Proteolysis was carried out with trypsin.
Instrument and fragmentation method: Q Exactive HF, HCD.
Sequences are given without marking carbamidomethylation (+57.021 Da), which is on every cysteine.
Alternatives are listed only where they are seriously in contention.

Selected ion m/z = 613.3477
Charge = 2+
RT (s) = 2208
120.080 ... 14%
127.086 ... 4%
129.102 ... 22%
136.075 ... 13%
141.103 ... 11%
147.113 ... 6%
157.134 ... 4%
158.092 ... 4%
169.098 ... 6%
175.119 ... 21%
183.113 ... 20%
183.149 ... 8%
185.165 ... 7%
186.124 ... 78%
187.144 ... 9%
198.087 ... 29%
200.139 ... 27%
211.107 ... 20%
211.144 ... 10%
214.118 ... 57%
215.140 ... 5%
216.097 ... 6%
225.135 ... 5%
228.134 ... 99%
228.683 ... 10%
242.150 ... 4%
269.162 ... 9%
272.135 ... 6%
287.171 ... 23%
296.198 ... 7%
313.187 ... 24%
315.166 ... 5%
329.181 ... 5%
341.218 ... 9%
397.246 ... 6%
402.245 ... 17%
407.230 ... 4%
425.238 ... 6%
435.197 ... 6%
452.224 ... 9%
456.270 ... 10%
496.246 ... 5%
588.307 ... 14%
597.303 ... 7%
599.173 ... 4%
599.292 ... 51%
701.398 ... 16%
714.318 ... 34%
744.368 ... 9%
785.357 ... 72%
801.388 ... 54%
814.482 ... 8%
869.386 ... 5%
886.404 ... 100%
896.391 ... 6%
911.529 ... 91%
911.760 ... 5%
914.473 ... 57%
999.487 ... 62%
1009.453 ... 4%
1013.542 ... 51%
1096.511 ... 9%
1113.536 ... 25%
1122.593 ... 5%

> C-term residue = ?
R, that is, arginine.

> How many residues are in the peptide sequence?
Residue count: 13.

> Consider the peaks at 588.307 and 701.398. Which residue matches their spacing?
The separation is 113.091, consistent with leucine or isoleucine (L/I) at residue mass 113.084.

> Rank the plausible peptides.
GTGVPLIADGGLR, 0.99

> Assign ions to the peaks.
{"y1 +R": 175.119, "y4 +GGL": 402.245, "y6 +AD": 588.307, "y7 +I": 701.398, "y8 +L": 814.482, "y9 +P": 911.529, "y9²⁺": 456.270, "b3 +GTG": 216.097, "b4 +V": 315.166, "y1-NH3": 158.092, "b3-H2O": 198.087, "a4": 287.171}